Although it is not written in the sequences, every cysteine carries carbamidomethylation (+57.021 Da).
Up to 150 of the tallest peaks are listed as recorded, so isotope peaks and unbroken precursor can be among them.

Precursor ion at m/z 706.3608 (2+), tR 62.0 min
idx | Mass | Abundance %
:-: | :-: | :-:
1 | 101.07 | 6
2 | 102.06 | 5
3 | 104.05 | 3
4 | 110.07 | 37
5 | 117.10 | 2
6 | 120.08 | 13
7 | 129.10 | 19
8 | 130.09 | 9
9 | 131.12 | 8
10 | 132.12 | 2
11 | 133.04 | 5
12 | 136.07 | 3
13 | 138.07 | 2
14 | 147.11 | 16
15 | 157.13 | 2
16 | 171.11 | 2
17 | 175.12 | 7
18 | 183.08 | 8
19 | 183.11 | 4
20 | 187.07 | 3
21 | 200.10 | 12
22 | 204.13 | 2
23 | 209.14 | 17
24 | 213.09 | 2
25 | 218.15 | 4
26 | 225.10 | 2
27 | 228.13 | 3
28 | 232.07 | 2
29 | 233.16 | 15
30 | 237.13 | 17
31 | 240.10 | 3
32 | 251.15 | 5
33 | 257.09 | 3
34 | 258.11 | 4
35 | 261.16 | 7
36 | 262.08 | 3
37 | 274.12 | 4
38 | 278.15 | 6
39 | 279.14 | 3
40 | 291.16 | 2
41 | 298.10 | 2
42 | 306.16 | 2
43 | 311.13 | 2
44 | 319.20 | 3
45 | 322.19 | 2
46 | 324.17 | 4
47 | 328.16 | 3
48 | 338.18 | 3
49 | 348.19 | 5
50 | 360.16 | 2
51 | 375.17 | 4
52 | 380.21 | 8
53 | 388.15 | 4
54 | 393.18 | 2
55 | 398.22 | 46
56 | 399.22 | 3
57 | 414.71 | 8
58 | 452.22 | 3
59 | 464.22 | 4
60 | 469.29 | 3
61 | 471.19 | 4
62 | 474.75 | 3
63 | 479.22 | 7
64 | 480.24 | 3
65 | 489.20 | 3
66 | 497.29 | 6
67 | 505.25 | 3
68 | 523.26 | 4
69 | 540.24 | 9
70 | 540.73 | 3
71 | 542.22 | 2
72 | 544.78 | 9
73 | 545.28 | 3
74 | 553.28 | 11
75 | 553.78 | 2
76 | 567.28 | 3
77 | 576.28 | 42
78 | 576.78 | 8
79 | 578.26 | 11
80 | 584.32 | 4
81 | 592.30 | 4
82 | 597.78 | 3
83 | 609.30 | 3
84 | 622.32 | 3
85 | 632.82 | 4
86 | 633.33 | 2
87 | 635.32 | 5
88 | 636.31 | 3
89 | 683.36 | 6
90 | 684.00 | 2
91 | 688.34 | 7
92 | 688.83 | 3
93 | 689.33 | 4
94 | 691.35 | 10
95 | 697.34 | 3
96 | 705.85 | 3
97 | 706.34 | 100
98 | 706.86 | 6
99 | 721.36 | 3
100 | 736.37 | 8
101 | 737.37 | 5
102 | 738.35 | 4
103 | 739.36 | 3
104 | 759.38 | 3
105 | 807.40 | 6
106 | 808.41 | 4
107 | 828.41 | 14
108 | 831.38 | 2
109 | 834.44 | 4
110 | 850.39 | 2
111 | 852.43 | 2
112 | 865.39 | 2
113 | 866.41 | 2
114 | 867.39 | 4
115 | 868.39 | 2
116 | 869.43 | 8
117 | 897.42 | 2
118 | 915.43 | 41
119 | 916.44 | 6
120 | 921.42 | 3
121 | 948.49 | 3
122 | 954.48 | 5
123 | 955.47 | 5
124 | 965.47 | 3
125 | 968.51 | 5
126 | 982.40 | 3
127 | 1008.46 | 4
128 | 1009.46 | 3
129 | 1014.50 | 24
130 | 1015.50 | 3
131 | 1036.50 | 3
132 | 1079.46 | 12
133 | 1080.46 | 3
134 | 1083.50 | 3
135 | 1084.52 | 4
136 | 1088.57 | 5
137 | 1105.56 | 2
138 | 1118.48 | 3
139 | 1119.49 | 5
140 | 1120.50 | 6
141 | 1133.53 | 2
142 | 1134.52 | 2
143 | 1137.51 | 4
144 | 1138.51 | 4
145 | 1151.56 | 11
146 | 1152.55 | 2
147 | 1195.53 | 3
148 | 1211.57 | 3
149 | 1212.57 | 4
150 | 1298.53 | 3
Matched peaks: {"147.11": "y1 +K", "278.15": "y2 +M", "393.18": "y3 +S(fo)", "464.22": "y4 +A", "578.26": "y5 +N", "691.35": "y6 +L", "828.41": "y7 +H", "414.71": "y7++", "915.43": "y8 +S", "1014.50": "y9 +V", "1151.56": "y10 +H", "576.28": "y10++", "632.82": "y11++ +I", "261.16": "b2 +FI", "398.22": "b3 +H", "497.29": "b4 +V", "584.32": "b5 +S", "474.75": "b8++ +HLN", "129.10": "y1-H2O", "130.09": "y1-NH3", "375.17": "y3-H2O", "897.42": "y8-H2O", "1134.52": "y10-NH3", "567.28": "y10-H2O++", "380.21": "b3-H2O", "233.16": "a2", "469.29": "a4", "697.34": "precursor-H2O++", "187.07": "internal AS(fo)", "209.14": "internal HV-CO", "225.10": "internal SH", "228.13": "internal LN", "237.13": "internal HV", "251.15": "internal IH", "306.16": "internal HVS-H2O", "324.17": "internal HVS", "338.18": "internal SHL", "452.22": "internal SHLN", "104.05": "imm. M", "110.07": "imm. H", "120.08": "imm. F", "399.22": "b3 isotope", "576.78": "y10++ isotope", "633.33": "y11++ isotope", "916.44": "y8 isotope", "1015.50": "y9 isotope", "1152.55": "y10 isotope"}
Top hit: FIHVSHLNAS(fo)MK, probability 0.90
Modified residues: formylation on S10
Bonds covered: 11 of 11
From protein: NADH dehydrogenase [ubiquinone] 1 alpha subcomplex subunit 9, mitochondrial (Ndufa9, Q9DC69)
Observed mass: 1410.707 Da
Residues the ladder does not order: none

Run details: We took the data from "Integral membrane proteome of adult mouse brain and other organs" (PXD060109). Source species: Mus musculus. Enzymatic digestion was performed using trypsin.